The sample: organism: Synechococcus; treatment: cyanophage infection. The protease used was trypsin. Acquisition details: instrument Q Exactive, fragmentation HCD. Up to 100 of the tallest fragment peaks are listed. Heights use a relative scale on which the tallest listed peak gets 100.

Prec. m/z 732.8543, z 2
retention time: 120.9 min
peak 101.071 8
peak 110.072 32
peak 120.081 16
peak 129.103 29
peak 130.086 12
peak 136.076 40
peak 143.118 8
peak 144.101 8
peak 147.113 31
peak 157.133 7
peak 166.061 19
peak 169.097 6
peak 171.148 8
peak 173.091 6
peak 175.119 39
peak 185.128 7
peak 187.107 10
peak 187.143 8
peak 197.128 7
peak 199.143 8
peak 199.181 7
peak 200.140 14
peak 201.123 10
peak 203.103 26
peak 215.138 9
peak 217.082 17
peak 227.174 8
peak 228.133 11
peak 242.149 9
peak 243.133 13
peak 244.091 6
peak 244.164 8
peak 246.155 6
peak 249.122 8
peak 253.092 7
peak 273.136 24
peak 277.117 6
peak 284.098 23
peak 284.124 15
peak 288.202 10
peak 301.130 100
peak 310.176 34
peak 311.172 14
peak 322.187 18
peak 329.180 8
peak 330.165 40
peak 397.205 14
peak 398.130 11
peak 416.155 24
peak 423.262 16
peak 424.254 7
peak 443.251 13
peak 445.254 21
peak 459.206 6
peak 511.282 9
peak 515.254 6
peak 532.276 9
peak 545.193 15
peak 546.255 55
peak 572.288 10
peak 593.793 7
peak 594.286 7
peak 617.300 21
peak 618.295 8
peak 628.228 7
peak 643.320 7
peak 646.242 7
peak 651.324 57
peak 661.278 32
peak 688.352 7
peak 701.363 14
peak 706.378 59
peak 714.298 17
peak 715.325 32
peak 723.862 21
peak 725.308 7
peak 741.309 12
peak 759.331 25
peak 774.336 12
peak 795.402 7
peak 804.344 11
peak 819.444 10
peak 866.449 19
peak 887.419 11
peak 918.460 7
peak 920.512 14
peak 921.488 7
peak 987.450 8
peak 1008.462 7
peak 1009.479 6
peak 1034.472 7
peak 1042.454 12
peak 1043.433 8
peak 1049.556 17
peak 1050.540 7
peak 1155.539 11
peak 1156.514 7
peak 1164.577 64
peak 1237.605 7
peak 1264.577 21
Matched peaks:
imm. H: 110.072
y1-H2O: 129.103
y1-NH3: 130.086
imm. Y: 136.076
y1: 147.113
a2: 273.136
internal PAD: 284.124
b2: 301.130
y2: 310.176
b3: 416.155
y3: 423.262
internal DETL: 459.206
b4: 545.193
b5-H2O: 628.228
b5: 646.242
y11 2+: 651.324
y6: 706.378
b6-H2O: 741.309
b6: 759.331
y8: 920.512
b9: 1042.454
y9: 1049.556
b10: 1155.539
y10: 1164.577
Interpretation: YHDETLPADIYK
Est. probability: 99%
Chemical formula: C67H97N15O22; Precursor mass error: +0.5 ppm; Precursor neutral mass: 1463.694 Da; Specificity: one end was not made by the enzyme; Residues the ladder does not order: P7-D9